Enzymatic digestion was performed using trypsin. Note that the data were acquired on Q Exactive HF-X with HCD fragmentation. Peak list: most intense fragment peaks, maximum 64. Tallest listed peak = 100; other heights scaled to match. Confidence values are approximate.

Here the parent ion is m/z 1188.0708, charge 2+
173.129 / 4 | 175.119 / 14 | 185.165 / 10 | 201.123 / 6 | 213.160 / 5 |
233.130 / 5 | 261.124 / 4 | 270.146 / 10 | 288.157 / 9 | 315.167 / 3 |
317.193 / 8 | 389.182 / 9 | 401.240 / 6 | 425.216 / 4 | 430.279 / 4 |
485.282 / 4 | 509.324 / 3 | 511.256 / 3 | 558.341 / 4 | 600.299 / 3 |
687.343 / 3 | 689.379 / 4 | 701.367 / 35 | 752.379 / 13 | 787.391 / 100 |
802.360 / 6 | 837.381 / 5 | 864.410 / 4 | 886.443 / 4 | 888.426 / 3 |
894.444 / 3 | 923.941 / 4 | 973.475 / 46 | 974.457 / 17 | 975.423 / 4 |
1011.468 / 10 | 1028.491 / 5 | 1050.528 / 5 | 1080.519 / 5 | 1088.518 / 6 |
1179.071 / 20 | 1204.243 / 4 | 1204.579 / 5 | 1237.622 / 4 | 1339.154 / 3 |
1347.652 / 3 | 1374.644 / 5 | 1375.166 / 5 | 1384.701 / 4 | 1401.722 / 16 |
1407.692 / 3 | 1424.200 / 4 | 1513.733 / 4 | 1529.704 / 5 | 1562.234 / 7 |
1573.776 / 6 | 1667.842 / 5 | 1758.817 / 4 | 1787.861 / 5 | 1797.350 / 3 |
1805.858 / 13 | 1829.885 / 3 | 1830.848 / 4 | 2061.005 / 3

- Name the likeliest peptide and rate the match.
  SLGGDVASDGDFLIFEGNRYSR
Assignment confidence: confident

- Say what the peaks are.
  175.119 = y1 +R, 425.216 = y3 +YS, 752.379 = y6 +GNR, 1028.491 = y8 +FE, 1401.722 = y11 +FLI, 701.367 = y11^2, 1573.776 = y13 +GD, 787.391 = y13^2, 888.426 = y15^2 +SD, 923.941 = y16^2 +A, 973.475 = y17^2 +V, 201.123 = b2 +SL, 315.167 = b4 +GG, 600.299 = b7 +DVA, 802.360 = b9 +SD, 1347.652 = b14, 1011.468 = y8-17, 1237.622 = y10-17, 1384.701 = y11-17, 1758.817 = y15-17, 511.256 = b6-18, 173.129 = a2, 1179.071 = parent-18^2

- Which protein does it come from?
  Transcription elongation factor SPT5 (Supt5h, O55201), residues 345 to 366.

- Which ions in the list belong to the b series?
  b2, b4, b7, b9 and b14.

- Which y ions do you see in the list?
  y1, y3, y6, y8, y11, y13, y15, y16 and y17.

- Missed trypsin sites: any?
  Missed sites: 1, after R19.